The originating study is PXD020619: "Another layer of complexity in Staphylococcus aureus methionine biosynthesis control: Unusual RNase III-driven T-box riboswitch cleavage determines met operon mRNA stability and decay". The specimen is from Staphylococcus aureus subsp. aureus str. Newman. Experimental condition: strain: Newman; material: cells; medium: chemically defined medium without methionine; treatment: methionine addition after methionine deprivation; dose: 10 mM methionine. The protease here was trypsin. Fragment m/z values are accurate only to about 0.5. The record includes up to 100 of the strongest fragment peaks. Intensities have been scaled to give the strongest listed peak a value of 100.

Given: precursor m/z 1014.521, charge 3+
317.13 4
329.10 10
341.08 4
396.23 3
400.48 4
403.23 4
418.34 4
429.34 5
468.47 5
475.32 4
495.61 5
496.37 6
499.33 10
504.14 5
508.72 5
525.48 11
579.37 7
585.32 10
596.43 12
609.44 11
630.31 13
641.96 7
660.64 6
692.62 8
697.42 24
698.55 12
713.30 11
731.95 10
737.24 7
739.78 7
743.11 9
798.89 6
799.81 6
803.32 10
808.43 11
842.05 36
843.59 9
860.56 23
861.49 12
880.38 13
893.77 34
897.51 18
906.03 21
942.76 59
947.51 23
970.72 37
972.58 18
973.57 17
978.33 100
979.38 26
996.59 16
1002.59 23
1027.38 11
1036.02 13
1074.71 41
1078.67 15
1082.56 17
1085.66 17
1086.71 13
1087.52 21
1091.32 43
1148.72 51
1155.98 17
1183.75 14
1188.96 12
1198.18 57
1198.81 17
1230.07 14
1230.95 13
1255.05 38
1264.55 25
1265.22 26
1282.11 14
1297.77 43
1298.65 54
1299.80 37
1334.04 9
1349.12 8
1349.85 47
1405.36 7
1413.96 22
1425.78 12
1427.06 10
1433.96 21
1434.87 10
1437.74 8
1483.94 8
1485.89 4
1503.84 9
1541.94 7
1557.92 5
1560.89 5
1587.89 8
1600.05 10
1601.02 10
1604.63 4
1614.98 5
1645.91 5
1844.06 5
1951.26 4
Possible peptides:
* QSC(+57.02)SAIVDQLEQPIRLEPMNTFPVIR (98%)
Modified residues: carbamidomethylation on C3
Molecular formula: C132H217N37O41S2
Protein match: succinate dehydrogenase (sdhB, A0A0H3KFW0)
Organism: Staphylococcus aureus
Neutral mass: 3040.541 Da
Order not shown by the fragments: Q1-S2, P13-I14, R15-E17, P18-N20, T21-R26
Explained peaks: 942.76 [y24+++]; 1198.18 [y20++]; 1298.65 [y11-H2O]; 1148.72 [y19++]; 1091.32 [y18++]; 1074.71 [y9]; 1255.05 [y21++]; 1299.80 [y11-H2O isotope]; 970.72 [y16++]; 842.05 [y14++]; 860.56 [y22+++]; 1413.96 [y24++]; 906.03 [y15++]; 1155.98 [b20++]; 630.31 [b6-NH3]; 1027.38 [y17++]; 1334.04 [y23++]; 737.24 [y12++]